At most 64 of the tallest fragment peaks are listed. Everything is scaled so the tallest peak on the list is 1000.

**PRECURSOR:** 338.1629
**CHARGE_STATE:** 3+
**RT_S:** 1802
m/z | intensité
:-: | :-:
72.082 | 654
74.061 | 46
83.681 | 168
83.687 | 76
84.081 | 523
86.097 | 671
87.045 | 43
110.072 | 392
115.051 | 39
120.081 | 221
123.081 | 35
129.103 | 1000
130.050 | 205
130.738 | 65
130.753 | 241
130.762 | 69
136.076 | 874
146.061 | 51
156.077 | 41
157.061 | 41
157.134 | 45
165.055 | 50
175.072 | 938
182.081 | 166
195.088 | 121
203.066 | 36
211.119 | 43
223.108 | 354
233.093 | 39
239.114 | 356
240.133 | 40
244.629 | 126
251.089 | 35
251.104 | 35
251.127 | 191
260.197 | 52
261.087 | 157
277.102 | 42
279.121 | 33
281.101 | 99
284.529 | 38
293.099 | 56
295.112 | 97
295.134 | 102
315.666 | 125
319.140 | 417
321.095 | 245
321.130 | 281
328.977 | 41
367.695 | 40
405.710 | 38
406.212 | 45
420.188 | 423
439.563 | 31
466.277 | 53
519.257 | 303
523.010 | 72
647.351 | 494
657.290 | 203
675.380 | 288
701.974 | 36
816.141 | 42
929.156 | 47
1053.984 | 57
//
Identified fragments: 72.082 is immonium V | 74.061 is immonium T | 84.081 is immonium K-NH3 | 110.072 is immonium H | 136.076 is immonium Y | 175.072 is a(2) | 182.081 is y(1) | 203.066 is b(2) | 211.119 is int(TH-CO) | 223.108 is int(SY-CO) | 233.093 is int(SY-H2O) | 239.114 is int(TH) | 251.104 is int(SY) | 251.127 is y(4)-H2O^2+ | 315.666 is y(5)-NH3^2+ | 319.140 is y(2) | 405.710 is y(6)^2+ | 420.188 is y(3) | 466.277 is int(KVTH) | 519.257 is y(4) | 647.351 is y(5)
Candidate sequences:
1) DSYKVTHY (very high)
Modifications: none
Molecular formula: C46H65N11O15
Theoretical neutral mass: 1011.4662 Da
Error: +0.7 ppm
Backbone bonds with an ion: 6 of 7
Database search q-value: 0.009
Source protein: Nicotinamide phosphoribosyltransferase (NAMPT, P43490)
Precursor neutral mass: 1011.467 Da
Order taken from the database: D1-S2

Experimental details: Sample organism: Homo sapiens. The sample: material: lung tumor tissue; clinical group: non-small cell lung carcinoma; extract: MHC class I immunoprecipitation (W6/32), eluted peptides. No protease digestion was performed before the peptides were measured. The spectra were recorded on orbitrap.